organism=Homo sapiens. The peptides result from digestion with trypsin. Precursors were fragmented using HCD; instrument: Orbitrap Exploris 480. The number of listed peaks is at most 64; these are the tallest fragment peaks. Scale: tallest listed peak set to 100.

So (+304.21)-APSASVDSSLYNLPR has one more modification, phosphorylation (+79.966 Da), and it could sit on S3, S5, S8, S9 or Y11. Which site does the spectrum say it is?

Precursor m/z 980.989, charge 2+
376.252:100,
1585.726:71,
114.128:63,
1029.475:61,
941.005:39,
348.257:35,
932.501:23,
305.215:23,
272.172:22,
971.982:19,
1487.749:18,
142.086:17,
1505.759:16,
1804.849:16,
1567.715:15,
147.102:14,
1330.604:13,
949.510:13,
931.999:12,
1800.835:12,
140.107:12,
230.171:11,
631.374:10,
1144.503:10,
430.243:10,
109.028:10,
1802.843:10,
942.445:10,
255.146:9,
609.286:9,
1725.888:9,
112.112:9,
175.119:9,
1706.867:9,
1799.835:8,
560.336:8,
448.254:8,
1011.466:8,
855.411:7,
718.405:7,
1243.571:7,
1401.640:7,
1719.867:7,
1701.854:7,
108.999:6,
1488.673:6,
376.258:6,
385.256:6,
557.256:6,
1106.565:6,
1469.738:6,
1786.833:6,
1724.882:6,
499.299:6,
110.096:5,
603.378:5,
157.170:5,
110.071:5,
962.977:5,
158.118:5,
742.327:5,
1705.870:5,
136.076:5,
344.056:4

The modification is on Y11: (+304.21)-APSASVDSSLY(+79.97)NLPR. Modification at Y11 explains y5+ at 742.327, y6+ at 855.411 and b9+ at 1106.565; modification at S9 does not. Localization to Y11 is in line with y6+ at 855.411, y7+ at 942.445 and b9+ at 1106.565; localization to S8 is not. The signal assigned to y7+ at 942.445, y8+ at 1029.475 and y9+ at 1144.503 is compatible with Y11 and not with S5.

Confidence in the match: 99%
Peak assignments:
Imm-Y 136.076
y1+ 175.119
y2-NH3+ 255.146
y2+ 272.172
tag ion 305.215
a1+ 348.257
b1+ 376.252
y3+ 385.256
y4+ 499.299
internal PSASVD 557.256
b3+ 560.336
a4+ 603.378
b4+ 631.374
b5+ 718.405
y5+ 742.327
y6+ 855.411
parent-H3PO4++ 931.999
b7+ 932.501
y7+ 942.445
parent-H2O++ 971.982
y8-H2O+ 1011.466
y8+ 1029.475
b9+ 1106.565
y9+ 1144.503
y10+ 1243.571
y11+ 1330.604
y12+ 1401.640
y13+ 1488.673
y14-H2O+ 1567.715
y14+ 1585.726